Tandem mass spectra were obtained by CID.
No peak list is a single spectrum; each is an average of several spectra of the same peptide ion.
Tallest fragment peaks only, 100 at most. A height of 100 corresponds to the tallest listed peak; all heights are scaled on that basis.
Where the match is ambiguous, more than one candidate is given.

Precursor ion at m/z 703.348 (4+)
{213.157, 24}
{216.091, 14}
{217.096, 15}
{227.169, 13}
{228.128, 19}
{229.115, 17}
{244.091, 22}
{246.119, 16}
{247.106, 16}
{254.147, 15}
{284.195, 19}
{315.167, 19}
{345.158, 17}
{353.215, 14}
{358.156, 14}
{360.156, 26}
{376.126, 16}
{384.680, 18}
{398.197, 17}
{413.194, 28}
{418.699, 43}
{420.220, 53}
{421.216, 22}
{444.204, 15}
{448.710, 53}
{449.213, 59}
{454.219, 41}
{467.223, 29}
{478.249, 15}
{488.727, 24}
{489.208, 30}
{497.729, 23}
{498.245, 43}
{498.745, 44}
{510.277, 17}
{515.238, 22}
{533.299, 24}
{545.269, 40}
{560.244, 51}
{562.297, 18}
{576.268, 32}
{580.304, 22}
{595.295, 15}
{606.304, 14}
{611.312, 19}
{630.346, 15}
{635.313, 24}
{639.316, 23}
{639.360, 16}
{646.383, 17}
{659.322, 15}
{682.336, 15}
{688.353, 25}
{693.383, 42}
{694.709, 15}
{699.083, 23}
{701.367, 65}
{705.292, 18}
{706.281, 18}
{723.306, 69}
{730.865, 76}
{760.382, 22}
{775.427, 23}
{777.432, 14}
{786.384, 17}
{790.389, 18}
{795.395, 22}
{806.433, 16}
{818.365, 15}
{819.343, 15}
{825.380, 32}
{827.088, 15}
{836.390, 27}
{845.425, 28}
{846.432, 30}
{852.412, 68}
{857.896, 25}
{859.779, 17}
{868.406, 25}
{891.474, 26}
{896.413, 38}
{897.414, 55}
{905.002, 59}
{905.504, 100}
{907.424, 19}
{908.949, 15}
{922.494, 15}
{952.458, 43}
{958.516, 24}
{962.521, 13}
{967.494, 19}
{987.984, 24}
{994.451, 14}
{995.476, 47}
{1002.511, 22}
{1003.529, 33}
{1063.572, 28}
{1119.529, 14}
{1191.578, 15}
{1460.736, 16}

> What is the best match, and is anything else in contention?
NTC(cam)LAYLASLNEPDFVELALHEYK
Assignment confidence: 99%

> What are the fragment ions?
216.091: b2
315.167: internal-SLN
345.158: internal-C(cam)LA
360.156: internal-PDF
376.126: b3
444.204: internal-SLNE
454.219: internal-LNEP
489.208: b4
560.244: b5
576.268: y4
606.304: y15+++
635.313: y16+++
682.336: y11++
699.083: precursor-NH3++++
705.292: b6-H2O
706.281: b6-NH3
723.306: b6
730.865: y12++
760.382: y6
786.384: y13-H2O++
795.395: y13++
818.365: b7-H2O
819.343: b7-NH3
836.390: b7
852.412: y14++
907.424: b8
908.949: y15++
952.458: y16++
987.984: y17++
994.451: b9
1002.511: y8
1460.736: y12

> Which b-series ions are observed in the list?
b2, b3, b4, b5, b6, b7, b8 and b9.